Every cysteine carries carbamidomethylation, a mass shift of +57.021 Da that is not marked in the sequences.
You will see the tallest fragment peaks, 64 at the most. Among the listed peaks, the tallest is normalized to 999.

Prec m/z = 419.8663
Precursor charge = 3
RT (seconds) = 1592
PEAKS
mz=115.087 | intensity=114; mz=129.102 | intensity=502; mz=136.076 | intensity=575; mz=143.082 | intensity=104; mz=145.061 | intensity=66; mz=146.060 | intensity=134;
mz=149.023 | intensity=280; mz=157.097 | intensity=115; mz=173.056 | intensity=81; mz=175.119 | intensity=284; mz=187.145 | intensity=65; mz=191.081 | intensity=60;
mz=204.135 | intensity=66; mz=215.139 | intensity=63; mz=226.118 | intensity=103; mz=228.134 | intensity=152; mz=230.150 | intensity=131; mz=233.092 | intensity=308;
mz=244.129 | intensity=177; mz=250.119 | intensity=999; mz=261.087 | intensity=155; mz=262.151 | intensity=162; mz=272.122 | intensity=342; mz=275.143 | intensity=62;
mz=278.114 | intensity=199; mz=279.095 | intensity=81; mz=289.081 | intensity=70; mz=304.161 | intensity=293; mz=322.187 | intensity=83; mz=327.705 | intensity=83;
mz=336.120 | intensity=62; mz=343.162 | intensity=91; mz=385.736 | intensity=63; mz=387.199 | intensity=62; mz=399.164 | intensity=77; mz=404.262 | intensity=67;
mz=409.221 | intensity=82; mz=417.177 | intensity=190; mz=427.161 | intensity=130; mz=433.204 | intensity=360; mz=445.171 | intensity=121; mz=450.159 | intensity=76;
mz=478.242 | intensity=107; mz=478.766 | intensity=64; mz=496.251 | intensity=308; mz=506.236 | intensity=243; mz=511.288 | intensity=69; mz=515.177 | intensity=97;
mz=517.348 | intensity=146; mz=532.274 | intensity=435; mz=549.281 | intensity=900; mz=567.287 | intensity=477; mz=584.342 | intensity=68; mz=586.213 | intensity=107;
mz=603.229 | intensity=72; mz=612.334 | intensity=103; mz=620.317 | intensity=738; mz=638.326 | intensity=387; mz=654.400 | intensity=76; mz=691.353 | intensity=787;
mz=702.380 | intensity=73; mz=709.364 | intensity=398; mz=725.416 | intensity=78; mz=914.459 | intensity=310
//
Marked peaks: 175.119 [y1 +R]; 262.151 [y2 +S]; 409.221 [y3 +F]; 496.251 [y4 +S]; 567.287 [y5 +A]; 638.326 [y6 +A]; 709.364 [y7 +A]; 278.114 [b2 +NY]; 450.159 [b4 +DG]; 478.242 [y4-18]; 549.281 [y5-18]; 275.143 [y5-18^2]; 620.317 [y6-18]; 691.353 [y7-18]; 261.087 [b2-17]; 250.119 [a2]; 115.087 [int(AA-28)]; 129.102 [int(GV-28)]; 143.082 [int(AA)]; 145.061 [int(DG-28)]; 157.097 [int(GV)]; 173.056 [int(DG)]; 228.134 [int(GVA)]; 272.122 [int(DGV)]; 336.120 [int(YDG)]; 343.162 [int(DGVA)]; 136.076 [Y immonium]
Top hit: NYDGVAAASFSR - confident
Chemical formula: C54H80N16O19
Share of listed intensity explained: 62%
Taxon: Homo sapiens

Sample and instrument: The sample material stems from Homo sapiens. Cleavage enzyme: trypsin. Fragment ions were generated by HCD.